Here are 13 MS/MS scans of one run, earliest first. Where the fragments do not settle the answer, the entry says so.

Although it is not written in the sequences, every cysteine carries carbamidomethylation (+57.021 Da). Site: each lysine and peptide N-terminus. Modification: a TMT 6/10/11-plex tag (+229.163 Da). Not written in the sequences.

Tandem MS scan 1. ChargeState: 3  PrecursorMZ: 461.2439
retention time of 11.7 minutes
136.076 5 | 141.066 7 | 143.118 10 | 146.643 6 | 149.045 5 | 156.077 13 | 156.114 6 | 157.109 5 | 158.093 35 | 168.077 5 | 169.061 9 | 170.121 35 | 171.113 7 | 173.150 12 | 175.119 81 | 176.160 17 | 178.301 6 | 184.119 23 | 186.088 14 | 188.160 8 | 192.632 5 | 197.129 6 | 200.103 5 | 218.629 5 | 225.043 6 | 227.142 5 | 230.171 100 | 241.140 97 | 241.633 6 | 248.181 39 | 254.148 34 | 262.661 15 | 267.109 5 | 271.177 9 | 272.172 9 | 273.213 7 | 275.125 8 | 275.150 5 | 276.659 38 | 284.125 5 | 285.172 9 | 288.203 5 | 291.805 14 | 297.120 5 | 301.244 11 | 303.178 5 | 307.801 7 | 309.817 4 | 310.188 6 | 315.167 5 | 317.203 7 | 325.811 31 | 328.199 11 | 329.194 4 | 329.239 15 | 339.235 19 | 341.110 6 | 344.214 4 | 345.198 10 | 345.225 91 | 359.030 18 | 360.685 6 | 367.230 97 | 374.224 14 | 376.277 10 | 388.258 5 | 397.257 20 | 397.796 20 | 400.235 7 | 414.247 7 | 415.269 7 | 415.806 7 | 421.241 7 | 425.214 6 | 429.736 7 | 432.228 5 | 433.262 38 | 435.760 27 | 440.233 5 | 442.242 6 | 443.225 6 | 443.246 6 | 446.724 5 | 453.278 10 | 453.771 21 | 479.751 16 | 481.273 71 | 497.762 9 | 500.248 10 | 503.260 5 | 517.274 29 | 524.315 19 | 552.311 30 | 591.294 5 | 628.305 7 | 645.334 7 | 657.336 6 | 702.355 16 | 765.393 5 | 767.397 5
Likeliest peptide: HNAQGQGN[+0.9840]GLR [0.99]
PTMs: deamidation on N8 | Mass error: +2.7 ppm | Taxon: Mus musculus | Neutral mass: 1380.710 Da
Identified fragments: 143.118 [GL-28 internal]; 157.109 [y1-18]; 158.093 [y1-17]; 171.113 [GL internal]; 175.119 [y1]; 184.119 [b1^2+]; 186.088 [NA internal]; 200.103 [AQ internal]; 230.171 [tag ion]; 241.140 [b2^2+]; 271.177 [y2-17]; 276.659 [b3^2+]; 288.203 [y2]; 328.199 [y3-17]; 339.235 [a1]; 345.225 [y3]; 360.685 [b5-17^2+]; 367.230 [b1]; 442.242 [y4-18]; 443.225 [y4-17]; 453.278 [a2]; 481.273 [b2]; 500.248 [y5-17]; 517.274 [y5]; 524.315 [a3]; 552.311 [b3]; 628.305 [y6-17]; 645.334 [y6]; 702.355 [y7]

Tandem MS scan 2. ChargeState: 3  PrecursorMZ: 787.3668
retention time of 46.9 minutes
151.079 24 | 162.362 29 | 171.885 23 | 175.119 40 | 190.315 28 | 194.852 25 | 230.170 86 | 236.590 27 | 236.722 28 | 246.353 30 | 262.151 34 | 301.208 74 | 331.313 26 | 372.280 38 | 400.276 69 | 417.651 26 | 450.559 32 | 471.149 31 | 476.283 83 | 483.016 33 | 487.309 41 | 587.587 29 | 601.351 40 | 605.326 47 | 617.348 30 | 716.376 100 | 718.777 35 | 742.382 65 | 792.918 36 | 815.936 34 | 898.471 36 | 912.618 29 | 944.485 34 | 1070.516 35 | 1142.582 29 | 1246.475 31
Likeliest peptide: AVSNDNEDTN[+0.9840]GDGVHEITSR [0.85]
PTMs: deamidation on N10 | Mass error: +2.5 ppm | Taxon: Mus musculus | Neutral mass: 2359.079 Da
Identified fragments: 175.119 [y1]; 230.170 [tag ion]; 262.151 [y2]; 301.208 [b1]; 372.280 [a2]; 400.276 [b2]; 476.283 [y4]; 487.309 [b3]; 601.351 [b4]; 605.326 [y5]; 716.376 [b5]; 742.382 [y6]; 898.471 [y8]; 1070.516 [y10]

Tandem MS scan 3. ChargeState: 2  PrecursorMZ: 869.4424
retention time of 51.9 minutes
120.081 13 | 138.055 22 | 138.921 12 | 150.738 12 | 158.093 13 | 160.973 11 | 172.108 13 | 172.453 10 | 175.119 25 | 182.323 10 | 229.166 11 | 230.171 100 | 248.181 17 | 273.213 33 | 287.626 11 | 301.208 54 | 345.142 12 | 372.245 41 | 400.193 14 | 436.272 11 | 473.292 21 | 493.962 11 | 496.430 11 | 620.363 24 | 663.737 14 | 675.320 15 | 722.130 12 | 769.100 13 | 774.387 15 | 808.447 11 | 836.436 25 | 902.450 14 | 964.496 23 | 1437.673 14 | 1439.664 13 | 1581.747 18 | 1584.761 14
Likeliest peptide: AATFSEQVGGGSGGAGR [0.99]
PTMs: only the fixed ones | Mass error: +3.3 ppm | Taxon: Mus musculus | Neutral mass: 1736.870 Da
Identified fragments: 120.081 [Imm-F]; 158.093 [y1-17]; 175.119 [y1]; 230.171 [tag ion]; 273.213 [a1]; 301.208 [b1]; 345.142 [SEQ internal]; 372.245 [b2]; 400.193 [y5-17]; 473.292 [b3]; 620.363 [b4]; 675.320 [y9]; 774.387 [y10]; 808.447 [a6]; 836.436 [b6]; 902.450 [y11]; 964.496 [b7]; 1437.673 [y16]

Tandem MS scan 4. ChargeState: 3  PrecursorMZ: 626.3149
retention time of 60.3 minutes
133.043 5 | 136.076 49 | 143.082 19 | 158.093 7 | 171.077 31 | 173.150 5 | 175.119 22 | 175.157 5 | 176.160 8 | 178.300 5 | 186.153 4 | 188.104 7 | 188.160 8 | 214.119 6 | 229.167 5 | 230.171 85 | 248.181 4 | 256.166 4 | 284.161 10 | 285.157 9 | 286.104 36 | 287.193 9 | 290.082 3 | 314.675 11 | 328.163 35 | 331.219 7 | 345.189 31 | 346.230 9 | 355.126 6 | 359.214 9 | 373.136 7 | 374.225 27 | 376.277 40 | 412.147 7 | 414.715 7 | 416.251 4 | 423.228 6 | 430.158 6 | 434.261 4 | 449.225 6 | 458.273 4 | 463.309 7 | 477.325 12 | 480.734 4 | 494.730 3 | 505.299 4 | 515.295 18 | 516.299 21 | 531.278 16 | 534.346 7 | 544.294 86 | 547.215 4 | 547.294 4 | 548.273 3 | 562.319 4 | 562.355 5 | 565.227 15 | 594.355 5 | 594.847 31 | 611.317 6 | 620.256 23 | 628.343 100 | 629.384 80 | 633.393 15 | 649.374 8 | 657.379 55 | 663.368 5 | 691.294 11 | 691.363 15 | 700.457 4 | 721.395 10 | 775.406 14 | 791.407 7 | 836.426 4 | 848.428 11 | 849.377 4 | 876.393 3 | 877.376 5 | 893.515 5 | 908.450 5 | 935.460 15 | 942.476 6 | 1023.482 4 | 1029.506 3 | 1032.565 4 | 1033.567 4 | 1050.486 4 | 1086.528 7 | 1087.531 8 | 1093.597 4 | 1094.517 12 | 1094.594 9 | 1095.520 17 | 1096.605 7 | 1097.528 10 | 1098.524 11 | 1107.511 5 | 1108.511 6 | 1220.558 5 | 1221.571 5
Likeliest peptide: GSP[+15.9949]GIP[+15.9949]GDSGYP[+15.9949]GLP[+15.9949]GR [0.75]
Neutral mass: 1875.923 Da
Identified fragments: 136.076 [Imm-Y]; 158.093 [y1-17]; 175.119 [y1]; 230.171 [tag ion]; 284.161 [P[+15.9949]GI internal]; 286.104 [P[+15.9949]GD internal]; 287.193 [b1]; 314.675 [y6^2+]; 328.163 [y3-17]; 345.189 [y3]; 346.230 [a2]; 373.136 [P[+15.9949]GDS internal]; 374.225 [b2]; 430.158 [P[+15.9949]GDSG internal]; 458.273 [y4]; 515.295 [y5]; 516.299 [a4]; 544.294 [b4]; 611.317 [y6-17]; 628.343 [y6]; 629.384 [a5]; 657.379 [b5]; 791.407 [y7]; 848.428 [y8]; 935.460 [y9]; 942.476 [b8]; 1029.506 [b9]; 1050.486 [y10]; 1086.528 [b10]; 1087.531 [b10 13C]; 1107.511 [y11]; 1108.511 [y11 13C]; 1220.558 [y12]; 1221.571 [y12 13C]

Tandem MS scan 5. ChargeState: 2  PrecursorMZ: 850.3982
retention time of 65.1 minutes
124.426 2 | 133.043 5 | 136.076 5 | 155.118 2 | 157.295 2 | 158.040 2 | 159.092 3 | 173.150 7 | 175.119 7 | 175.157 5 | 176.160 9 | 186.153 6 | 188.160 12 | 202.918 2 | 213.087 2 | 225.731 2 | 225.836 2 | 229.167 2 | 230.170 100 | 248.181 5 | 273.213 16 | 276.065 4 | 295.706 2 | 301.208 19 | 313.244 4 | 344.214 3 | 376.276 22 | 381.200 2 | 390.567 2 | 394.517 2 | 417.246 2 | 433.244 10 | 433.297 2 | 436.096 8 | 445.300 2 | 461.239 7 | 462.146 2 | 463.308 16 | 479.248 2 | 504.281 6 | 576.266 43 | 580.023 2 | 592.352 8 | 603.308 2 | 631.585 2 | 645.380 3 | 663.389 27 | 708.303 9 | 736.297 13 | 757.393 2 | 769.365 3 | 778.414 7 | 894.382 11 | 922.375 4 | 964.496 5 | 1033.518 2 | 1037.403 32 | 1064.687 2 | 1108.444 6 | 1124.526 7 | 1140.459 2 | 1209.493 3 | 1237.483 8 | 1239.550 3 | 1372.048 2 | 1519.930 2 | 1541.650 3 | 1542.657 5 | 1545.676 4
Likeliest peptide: ACDCWDAESK [0.99]
PTMs: only the fixed ones | Mass error: +4.2 ppm | Taxon: Mus musculus | Neutral mass: 1698.782 Da
Identified fragments: 133.043 [Imm-C(cam)]; 159.092 [Imm-W]; 230.170 [tag ion]; 273.213 [a1]; 276.065 [CD internal]; 301.208 [b1]; 376.276 [y1]; 381.200 [y5-17^2+]; 433.244 [a2]; 436.096 [CDC internal]; 445.300 [y2-18]; 461.239 [b2]; 462.146 [DCW internal]; 463.308 [y2]; 576.266 [b3]; 592.352 [y3]; 645.380 [y4-18]; 663.389 [y4]; 708.303 [a4]; 736.297 [b4]; 778.414 [y5]; 894.382 [a5]; 922.375 [b5]; 964.496 [y6]; 1037.403 [b6]; 1108.444 [b7]; 1124.526 [y7]; 1209.493 [a8]; 1237.483 [b8]; 1239.550 [y8]

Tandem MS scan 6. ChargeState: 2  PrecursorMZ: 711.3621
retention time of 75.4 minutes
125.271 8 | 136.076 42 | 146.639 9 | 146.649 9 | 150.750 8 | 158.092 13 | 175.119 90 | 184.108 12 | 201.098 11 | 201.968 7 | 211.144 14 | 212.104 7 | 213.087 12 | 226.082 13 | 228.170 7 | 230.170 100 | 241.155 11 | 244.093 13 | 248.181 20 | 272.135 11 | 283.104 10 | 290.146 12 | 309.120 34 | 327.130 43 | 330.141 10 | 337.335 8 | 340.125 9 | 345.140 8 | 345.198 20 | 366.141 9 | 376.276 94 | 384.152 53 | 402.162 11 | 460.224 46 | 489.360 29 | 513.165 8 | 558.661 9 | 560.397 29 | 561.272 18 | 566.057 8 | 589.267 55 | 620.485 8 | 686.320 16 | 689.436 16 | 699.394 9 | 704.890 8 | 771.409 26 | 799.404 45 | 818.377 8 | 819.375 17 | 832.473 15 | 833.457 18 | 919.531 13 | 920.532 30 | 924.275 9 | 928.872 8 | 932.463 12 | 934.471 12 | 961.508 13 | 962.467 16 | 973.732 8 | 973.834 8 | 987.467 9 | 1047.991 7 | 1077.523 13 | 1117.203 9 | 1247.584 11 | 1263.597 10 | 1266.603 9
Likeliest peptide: DDEPLYIGN[+0.9840]R [0.99]
PTMs: deamidation on N9 | Mass error: +4.2 ppm | Taxon: Mus musculus | Neutral mass: 1420.710 Da
Identified fragments: 136.076 [Imm-Y]; 158.092 [y1-17]; 175.119 [y1]; 230.170 [tag ion]; 272.135 [y2-18]; 290.146 [y2]; 330.141 [y3-17]; 345.198 [b1]; 460.224 [b2]; 561.272 [a3]; 589.267 [b3]; 686.320 [b4]; 771.409 [a5]; 799.404 [b5]; 833.457 [y7]; 934.471 [a6]; 962.467 [b6]; 1077.523 [y9]

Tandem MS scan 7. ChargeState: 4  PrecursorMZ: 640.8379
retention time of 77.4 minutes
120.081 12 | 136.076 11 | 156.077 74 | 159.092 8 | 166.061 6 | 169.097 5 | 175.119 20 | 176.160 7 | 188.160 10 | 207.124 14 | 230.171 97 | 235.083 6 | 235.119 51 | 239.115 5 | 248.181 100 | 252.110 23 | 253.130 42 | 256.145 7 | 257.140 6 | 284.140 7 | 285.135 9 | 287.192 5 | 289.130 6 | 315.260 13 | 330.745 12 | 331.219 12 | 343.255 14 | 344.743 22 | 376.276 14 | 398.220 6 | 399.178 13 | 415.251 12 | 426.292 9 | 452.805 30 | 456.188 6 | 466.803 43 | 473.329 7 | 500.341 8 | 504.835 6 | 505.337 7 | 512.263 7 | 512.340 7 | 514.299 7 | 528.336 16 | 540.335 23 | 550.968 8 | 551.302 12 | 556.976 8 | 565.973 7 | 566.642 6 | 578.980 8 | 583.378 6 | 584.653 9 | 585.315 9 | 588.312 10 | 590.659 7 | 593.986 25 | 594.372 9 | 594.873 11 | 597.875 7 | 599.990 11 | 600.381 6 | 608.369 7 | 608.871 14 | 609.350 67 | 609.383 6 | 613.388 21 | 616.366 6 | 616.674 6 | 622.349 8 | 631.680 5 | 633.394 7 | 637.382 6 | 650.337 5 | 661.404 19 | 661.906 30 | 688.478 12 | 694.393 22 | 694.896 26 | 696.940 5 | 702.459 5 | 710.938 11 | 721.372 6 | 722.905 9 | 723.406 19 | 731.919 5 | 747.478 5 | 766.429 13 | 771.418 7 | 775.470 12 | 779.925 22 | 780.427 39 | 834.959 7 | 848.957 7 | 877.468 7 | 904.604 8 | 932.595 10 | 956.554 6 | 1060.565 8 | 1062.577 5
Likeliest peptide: TKPFPWGDGNHTLFHNPH [0.99]
PTMs: only the fixed ones | Mass error: +1.9 ppm | Taxon: Mus musculus | Neutral mass: 2559.322 Da
Identified fragments: 120.081 [Imm-F]; 156.077 [y1]; 159.092 [Imm-W]; 230.171 [tag ion]; 235.119 [y2-18]; 253.130 [y2]; 331.219 [b1]; 344.743 [b2^2+]; 398.220 [LFH internal]; 399.178 [FHN internal]; 456.188 [PWGD internal]; 466.803 [b4^2+]; 512.263 [LFHN internal]; 565.973 [b11^3+]; 608.369 [b6^2+]; 688.478 [b2]; 694.393 [b8^2+]; 694.896 [b8^2+ 13C]; 722.905 [b9^2+]; 771.418 [b10-17^2+]; 779.925 [b10^2+]; 780.427 [b10^2+ 13C]; 904.604 [a4]; 932.595 [b4]

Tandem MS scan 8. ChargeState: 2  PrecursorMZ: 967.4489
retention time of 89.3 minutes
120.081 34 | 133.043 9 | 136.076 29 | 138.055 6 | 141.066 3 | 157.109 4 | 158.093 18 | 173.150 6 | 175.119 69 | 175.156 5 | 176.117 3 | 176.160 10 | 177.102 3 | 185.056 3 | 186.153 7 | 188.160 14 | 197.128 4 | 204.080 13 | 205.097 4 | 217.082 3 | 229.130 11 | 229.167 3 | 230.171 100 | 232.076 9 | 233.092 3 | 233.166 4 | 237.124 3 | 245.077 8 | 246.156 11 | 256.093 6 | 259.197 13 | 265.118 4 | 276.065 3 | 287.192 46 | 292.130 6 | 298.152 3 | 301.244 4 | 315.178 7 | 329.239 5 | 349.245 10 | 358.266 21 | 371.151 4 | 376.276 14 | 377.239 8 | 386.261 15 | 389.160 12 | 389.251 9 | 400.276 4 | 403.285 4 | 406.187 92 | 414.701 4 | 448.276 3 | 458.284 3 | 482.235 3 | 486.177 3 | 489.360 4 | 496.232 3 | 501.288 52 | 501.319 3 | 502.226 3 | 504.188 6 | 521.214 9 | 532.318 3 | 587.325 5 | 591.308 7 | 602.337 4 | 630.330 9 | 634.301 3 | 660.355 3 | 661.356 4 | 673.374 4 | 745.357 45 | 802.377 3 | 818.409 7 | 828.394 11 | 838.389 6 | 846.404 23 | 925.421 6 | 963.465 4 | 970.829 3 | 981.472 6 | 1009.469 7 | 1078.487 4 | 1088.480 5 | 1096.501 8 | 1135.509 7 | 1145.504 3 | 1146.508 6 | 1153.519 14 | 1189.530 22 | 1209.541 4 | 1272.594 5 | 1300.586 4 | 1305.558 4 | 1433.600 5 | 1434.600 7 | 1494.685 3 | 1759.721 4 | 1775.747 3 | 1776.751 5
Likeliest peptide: GVN[+0.9840]EDTYSGFLDCAR [0.99]
PTMs: deamidation on N3 | Mass error: +5.5 ppm | Taxon: Mus musculus | Neutral mass: 1932.883 Da
Identified fragments: 120.081 [Imm-F]; 133.043 [Imm-C(cam)]; 136.076 [Imm-Y]; 157.109 [y1-18]; 158.093 [y1-17]; 175.119 [y1]; 177.102 [GF-28 internal]; 204.080 [CA-28 internal]; 205.097 [GF internal]; 217.082 [DT internal]; 229.130 [y2-17]; 230.171 [tag ion]; 232.076 [CA internal]; 237.124 [TY-28 internal]; 245.077 [N[+0.9840]E internal]; 246.156 [y2]; 259.197 [a1]; 265.118 [TY internal]; 276.065 [DC internal]; 287.192 [b1]; 292.130 [SGF internal]; 358.266 [a2]; 386.261 [b2]; 389.160 [y3-17]; 406.187 [y3]; 501.288 [b3]; 504.188 [y4-17]; 521.214 [y4]; 602.337 [a4]; 630.330 [b4]; 634.301 [y5]; 745.357 [b5]; 818.409 [a6]; 828.394 [b6-18]; 838.389 [y7]; 846.404 [b6]; 925.421 [y8]; 981.472 [a7]; 1009.469 [b7]; 1078.487 [b8-18]; 1088.480 [y9]; 1096.501 [b8]; 1135.509 [b9-18]; 1153.519 [b9]; 1189.530 [y10]; 1272.594 [a10]; 1300.586 [b10]; 1433.600 [y12]; 1434.600 [y12 13C]

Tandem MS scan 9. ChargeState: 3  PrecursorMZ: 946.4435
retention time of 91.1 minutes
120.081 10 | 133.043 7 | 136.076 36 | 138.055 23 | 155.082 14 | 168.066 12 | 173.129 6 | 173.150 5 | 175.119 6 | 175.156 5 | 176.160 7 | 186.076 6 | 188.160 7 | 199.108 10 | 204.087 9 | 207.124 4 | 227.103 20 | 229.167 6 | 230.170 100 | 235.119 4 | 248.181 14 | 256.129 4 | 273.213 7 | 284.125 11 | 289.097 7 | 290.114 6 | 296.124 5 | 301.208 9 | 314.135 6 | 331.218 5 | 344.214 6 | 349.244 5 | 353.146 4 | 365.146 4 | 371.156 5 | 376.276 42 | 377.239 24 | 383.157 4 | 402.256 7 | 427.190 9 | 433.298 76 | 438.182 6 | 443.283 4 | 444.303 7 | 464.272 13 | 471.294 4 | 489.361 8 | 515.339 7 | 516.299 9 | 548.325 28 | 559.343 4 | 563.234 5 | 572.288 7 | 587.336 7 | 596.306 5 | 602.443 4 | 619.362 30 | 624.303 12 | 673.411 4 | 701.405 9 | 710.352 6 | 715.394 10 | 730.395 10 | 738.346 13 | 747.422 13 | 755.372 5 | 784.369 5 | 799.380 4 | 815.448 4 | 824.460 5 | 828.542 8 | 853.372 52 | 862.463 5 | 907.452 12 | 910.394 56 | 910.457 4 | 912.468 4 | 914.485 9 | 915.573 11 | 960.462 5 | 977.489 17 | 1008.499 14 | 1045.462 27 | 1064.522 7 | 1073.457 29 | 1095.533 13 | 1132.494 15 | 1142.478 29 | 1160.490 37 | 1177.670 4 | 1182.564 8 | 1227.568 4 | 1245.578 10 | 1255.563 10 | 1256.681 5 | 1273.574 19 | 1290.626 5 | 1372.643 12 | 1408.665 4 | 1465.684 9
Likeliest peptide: FSCNN[+0.9840]GYSLVGPESSTCQADGK [0.99]
PTMs: deamidation on N5 | Mass error: +1.3 ppm | Taxon: Mus musculus | Neutral mass: 2836.309 Da
Identified fragments: 120.081 [Imm-F]; 133.043 [Imm-C(cam)]; 136.076 [Imm-Y]; 155.082 [GP internal]; 199.108 [PE-28 internal]; 227.103 [PE internal]; 230.170 [tag ion]; 284.125 [GPE internal]; 289.097 [CQ internal]; 296.124 [PES-18 internal]; 314.135 [PES internal]; 349.244 [a1]; 371.156 [GPES internal]; 376.276 [y1]; 377.239 [b1]; 433.298 [y2]; 464.272 [b2]; 548.325 [y3]; 596.306 [a3]; 619.362 [y4]; 624.303 [b3]; 710.352 [a4]; 730.395 [y5-17]; 738.346 [b4]; 747.422 [y5]; 853.372 [b5]; 907.452 [y6]; 910.394 [b6]; 1008.499 [y7]; 1045.462 [a7]; 1073.457 [b7]; 1095.533 [y8]; 1132.494 [a8]; 1142.478 [b8-18]; 1160.490 [b8]; 1182.564 [y9]; 1245.578 [a9]; 1255.563 [b9-18]; 1273.574 [b9]; 1372.643 [b10]; 1408.665 [y11]; 1465.684 [y12]

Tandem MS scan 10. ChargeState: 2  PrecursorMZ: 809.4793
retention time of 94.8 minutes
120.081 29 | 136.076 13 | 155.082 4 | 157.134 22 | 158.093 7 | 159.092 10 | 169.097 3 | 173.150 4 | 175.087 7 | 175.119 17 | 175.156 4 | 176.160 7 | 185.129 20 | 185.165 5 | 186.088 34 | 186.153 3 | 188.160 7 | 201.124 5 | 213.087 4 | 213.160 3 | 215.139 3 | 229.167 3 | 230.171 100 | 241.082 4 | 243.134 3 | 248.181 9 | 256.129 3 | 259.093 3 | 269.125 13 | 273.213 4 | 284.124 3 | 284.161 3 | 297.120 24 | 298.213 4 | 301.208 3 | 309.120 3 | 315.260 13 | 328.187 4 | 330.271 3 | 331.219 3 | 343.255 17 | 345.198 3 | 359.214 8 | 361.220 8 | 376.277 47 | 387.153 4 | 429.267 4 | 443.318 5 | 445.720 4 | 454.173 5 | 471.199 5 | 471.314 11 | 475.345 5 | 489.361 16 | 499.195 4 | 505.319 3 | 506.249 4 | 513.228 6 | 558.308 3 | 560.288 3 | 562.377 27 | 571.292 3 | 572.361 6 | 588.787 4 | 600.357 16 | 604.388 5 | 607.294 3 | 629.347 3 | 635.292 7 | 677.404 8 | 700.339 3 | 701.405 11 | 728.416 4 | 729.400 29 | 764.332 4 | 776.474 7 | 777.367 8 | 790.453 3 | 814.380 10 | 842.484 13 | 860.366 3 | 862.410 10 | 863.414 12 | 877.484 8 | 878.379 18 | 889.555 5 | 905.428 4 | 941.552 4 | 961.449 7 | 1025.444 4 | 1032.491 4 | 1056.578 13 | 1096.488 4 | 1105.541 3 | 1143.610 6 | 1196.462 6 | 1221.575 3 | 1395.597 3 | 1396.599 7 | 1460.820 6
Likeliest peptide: LQEEIVN[+0.9840]SVK [0.99]
PTMs: deamidation on N7 | Mass error: +3.1 ppm | Taxon: Mus musculus | Neutral mass: 1616.944 Da
Identified fragments: 230.171 [tag ion]; 315.260 [a1]; 328.187 [IVN[+0.9840] internal]; 343.255 [b1]; 376.277 [y1]; 387.153 [QEE internal]; 443.318 [a2]; 471.314 [b2]; 475.345 [y2]; 562.377 [y3]; 572.361 [a3]; 600.357 [b3]; 629.347 [y9-18^2+]; 677.404 [y4]; 701.405 [a4]; 729.400 [b4]; 776.474 [y5]; 842.484 [b5]; 889.555 [y6]; 941.552 [b6]; 1056.578 [b7]; 1143.610 [b8]

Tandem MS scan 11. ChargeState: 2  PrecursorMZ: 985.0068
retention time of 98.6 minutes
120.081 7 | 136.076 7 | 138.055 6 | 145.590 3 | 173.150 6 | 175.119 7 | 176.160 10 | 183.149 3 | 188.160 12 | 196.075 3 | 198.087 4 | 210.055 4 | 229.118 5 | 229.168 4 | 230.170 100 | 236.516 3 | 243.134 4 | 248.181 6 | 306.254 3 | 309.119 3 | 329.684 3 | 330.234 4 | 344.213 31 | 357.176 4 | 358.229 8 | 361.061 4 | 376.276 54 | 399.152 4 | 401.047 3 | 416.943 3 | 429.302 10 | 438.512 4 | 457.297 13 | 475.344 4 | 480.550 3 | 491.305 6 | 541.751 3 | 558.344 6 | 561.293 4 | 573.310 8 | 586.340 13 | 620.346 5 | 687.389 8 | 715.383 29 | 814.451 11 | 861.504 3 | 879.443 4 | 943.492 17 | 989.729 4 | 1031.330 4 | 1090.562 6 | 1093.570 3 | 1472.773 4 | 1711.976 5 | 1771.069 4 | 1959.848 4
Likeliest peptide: NLEEVEFCVEDK [0.99]
PTMs: only the fixed ones | Mass error: +3.8 ppm | Taxon: Mus musculus | Neutral mass: 1967.999 Da
Identified fragments: 120.081 [Imm-F]; 229.118 [EV internal]; 230.170 [tag ion]; 243.134 [LE internal]; 344.213 [b1]; 376.276 [y1]; 429.302 [a2]; 457.297 [b2]; 491.305 [y2]; 558.344 [a3]; 586.340 [b3]; 620.346 [y3]; 687.389 [a4]; 715.383 [b4]; 814.451 [b5]; 879.443 [y5]; 943.492 [b6]; 1090.562 [b7]

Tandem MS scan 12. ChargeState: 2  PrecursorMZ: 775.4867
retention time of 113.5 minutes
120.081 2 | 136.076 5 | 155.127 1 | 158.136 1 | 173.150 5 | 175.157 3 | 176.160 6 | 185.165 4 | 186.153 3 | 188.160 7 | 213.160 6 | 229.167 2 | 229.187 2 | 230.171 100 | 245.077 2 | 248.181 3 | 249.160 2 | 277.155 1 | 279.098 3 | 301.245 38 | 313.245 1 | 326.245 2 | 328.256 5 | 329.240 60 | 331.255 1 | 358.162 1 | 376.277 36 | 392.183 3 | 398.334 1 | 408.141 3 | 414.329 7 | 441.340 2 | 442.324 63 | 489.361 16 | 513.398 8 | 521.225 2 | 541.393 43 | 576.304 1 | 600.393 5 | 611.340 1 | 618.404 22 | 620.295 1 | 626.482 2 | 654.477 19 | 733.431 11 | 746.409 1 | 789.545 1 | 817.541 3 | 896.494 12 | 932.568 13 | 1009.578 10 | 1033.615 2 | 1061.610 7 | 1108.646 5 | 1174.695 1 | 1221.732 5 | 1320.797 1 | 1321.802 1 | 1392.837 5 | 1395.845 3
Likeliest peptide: VLVLYDEIK [0.99]
PTMs: only the fixed ones | Mass error: +3.6 ppm | Neutral mass: 1548.959 Da
Identified fragments: 136.076 [Imm-Y]; 185.165 [LV-28 internal]; 213.160 [LV internal]; 230.171 [tag ion]; 245.077 [DE internal]; 249.160 [LY-28 internal]; 277.155 [LY internal]; 279.098 [YD internal]; 301.245 [a1]; 326.245 [LVL internal]; 329.240 [b1]; 358.162 [DEI internal]; 376.277 [y1]; 392.183 [LYD internal]; 408.141 [YDE internal]; 414.329 [a2]; 442.324 [b2]; 489.361 [y2]; 513.398 [a3]; 521.225 [LYDE internal]; 541.393 [b3]; 600.393 [y3-18]; 618.404 [y3]; 626.482 [a4]; 654.477 [b4]; 733.431 [y4]; 789.545 [a5]; 817.541 [b5]; 896.494 [y5]; 932.568 [b6]; 1009.578 [y6]; 1033.615 [a7]; 1061.610 [b7]; 1108.646 [y7]; 1174.695 [b8]; 1221.732 [y8]

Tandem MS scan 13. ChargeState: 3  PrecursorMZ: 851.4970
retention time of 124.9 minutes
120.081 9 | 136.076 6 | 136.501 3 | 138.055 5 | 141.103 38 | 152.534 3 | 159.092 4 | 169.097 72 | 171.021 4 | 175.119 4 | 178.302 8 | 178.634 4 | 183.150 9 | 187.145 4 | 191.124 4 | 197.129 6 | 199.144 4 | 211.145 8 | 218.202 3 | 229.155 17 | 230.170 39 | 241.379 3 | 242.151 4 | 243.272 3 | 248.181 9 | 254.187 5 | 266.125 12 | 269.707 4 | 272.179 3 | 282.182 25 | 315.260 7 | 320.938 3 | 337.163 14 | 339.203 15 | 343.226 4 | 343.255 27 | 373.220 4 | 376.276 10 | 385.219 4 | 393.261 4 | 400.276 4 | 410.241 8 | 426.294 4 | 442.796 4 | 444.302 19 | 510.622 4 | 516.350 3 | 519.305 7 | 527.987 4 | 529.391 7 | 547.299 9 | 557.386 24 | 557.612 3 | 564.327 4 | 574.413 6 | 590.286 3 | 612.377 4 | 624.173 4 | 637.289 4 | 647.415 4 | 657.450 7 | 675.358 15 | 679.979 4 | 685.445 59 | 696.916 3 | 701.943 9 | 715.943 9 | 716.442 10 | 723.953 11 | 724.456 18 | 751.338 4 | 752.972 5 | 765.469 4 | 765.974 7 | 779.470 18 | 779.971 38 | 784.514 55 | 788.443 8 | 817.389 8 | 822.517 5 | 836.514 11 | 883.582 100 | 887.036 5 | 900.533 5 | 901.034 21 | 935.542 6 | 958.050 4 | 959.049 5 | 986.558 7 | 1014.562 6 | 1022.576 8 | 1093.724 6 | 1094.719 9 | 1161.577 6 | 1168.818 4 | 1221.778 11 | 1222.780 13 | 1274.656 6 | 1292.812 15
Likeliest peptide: LTIQVVPIQAHQIEN[+0.9840]GALPALP [0.95]
PTMs: deamidation on N15 | Mass error: +4.5 ppm | Taxon: Mus musculus | Neutral mass: 2551.469 Da
Identified fragments: 211.145 [y2-18]; 229.155 [y2]; 230.170 [tag ion]; 242.151 [GAL internal]; 282.182 [y3-18]; 315.260 [a1]; 337.163 [QAH internal]; 339.203 [PIQ internal]; 343.255 [b1]; 410.241 [PIQA internal]; 426.294 [b2-18]; 444.302 [b2]; 529.391 [a3]; 547.299 [PIQAH internal]; 557.386 [b3]; 657.450 [a4]; 675.358 [PIQAHQ internal]; 685.445 [b4]; 779.470 [b12^2+]; 784.514 [b5]; 883.582 [b6]; 900.533 [b14^2+]; 958.050 [b15^2+]; 986.558 [b16^2+]; 1093.724 [b8]; 1221.778 [b9]; 1222.780 [b9 13C]; 1292.812 [b10]

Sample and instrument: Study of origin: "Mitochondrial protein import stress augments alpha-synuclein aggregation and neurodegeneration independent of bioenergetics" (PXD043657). The analysed material came from Mus musculus. Recorded for this sample: material: spinal cord, Triton X-100 insoluble fraction; extract: 0.5% Triton X-100 insoluble fraction. The enzyme used for digestion was trypsin. Instrument for these spectra: Orbitrap Fusion Lumos.